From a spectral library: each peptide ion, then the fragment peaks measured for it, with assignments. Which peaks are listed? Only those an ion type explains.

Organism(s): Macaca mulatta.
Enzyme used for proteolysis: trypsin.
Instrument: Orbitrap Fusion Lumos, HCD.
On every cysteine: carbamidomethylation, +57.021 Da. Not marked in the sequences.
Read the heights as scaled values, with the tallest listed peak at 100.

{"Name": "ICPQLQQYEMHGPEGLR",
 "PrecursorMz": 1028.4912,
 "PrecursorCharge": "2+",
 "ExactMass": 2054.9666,
 "peaks": {"175.119": [11, "y1"],"198.123": [6, "int PQ-CO"],"226.118": [44, "int PQ"],"246.126": [6, "a2"],"274.122": [27, "b2"],"339.203": [26, "int PQL"],"345.224": [13, "y3"],"370.209": [5, "int QLQ"],"386.149": [9, "int CPQ"],"467.262": [11, "int PQLQ"],"499.232": [12, "b4"],"571.320": [14, "y5"],"595.318": [9, "int PQLQQ"],"612.317": [5, "b5"],"628.341": [50, "y6"],"740.371": [4, "b6"],"765.402": [32, "y7"],"779.380": [11, "y13++"],"834.897": [6, "y14-NH3++"],"843.402": [5, "y14++"],"883.417": [15, "y15-NH3++"],"891.933": [100, "y15++"],"896.441": [29, "y8"],"963.440": [5, "y16-NH3++"],"971.948": [19, "y16++"],"1025.483": [26, "y9"],"1188.545": [44, "y10"],"1299.580": [13, "y11-NH3"],"1316.602": [42, "y11"],"1426.660": [5, "y12-H2O"],"1427.636": [15, "y12-NH3"],"1444.660": [51, "y12"],"1557.745": [32, "y13"],"1685.813": [8, "y14"],"1765.826": [4, "y15-NH3"],"1782.854": [48, "y15"]}}
Reliability: 99%

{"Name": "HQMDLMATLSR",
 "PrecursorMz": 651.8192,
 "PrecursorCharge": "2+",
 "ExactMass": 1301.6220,
 "peaks": {"175.119": [20, "y1"],"248.114": [11, "b2-H2O"],"249.099": [53, "b2-NH3"],"266.125": [100, "b2"],"476.284": [10, "y4"],"547.321": [23, "y5"],"678.361": [20, "y6"],"906.468": [12, "y8"],"1037.516": [15, "y9"]}}
Reliability: 99%